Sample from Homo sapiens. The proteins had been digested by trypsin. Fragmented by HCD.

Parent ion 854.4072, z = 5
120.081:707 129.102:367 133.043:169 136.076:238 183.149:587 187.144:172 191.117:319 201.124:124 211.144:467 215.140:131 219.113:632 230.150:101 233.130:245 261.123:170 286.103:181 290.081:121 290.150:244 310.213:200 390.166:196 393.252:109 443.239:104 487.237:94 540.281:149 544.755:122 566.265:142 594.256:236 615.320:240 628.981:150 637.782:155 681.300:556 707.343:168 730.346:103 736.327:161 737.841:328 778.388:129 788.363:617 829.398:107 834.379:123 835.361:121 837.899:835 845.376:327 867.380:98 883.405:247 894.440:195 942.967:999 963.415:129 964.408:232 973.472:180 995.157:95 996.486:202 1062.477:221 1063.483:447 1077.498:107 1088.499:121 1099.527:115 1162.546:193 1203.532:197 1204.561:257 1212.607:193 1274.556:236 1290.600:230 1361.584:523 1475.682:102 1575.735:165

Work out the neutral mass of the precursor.
It is 4267.000 Da, since (m/z − 1.00728) × 5 gives that value.

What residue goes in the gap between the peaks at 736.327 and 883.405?
The difference is 147.078, which corresponds to phenylalanine (F), residue mass 147.068.

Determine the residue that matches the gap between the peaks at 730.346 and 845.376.
gap=115.030; residue=aspartate (D); residue mass=115.027

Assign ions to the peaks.
443.24,y4
615.32,y6 +TA
730.35,y7 +D
845.38,y8 +D
973.47,y9 +K
487.24,y9^2+
1088.50,y10 +D
544.76,y10^2+
1203.53,y11 +D
1274.56,y12 +A
637.78,y12^2+
1361.58,y13 +S
681.30,y13^2+
737.84,y14^2+ +I
1575.74,y15 +T
788.36,y15^2+
837.90,y16^2+ +V
894.44,y17^2+ +I
942.97,y18^2+ +P
628.98,y18^3+
1212.61,y23^2+
995.16,y28^3+
219.11,b2 +FA
290.15,b3 +A
736.33,b7
883.41,b8 +F
996.49,b9 +I
829.40,y16-NH3^2+
1062.48,b19-H2O^2+
191.12,a2
183.15,int. PL-CO
187.14,int. TI-CO
201.12,int. LS
211.14,int. PL
215.14,int. TI
230.15,int. TK
233.13,int. PY-CO
261.12,int. PY
290.08,int. C[Carbamidomethyl]E
310.21,int. PIV
390.17,int. PYE
540.28,int. PLSNQ
594.26,int. PYEGF
707.34,int. PYEGFI
120.08,F immonium
133.04,C(cam) immonium
136.08,Y immonium

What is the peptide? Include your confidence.
  FAAPYEGFIC[Carbamidomethyl]ESDQTKPLSNQPIVTISADDKDDTANGPR: very strong, 99%

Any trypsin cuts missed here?
Cleavage did not occur after K31; the total is 1.

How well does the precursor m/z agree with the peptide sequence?
A theoretical m/z of 854.4076 puts the error at -0.5 ppm.

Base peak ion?
The ion y18^2+ gives the peak at m/z 942.967; it corresponds to the last 18 residues (PIVTISADDKDDTANGPR), charge 2+.

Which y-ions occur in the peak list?
y4, y6, y7, y8, y9, y10, y11, y12, y13, y14, y15, y16, y17, y18, y23 and y28.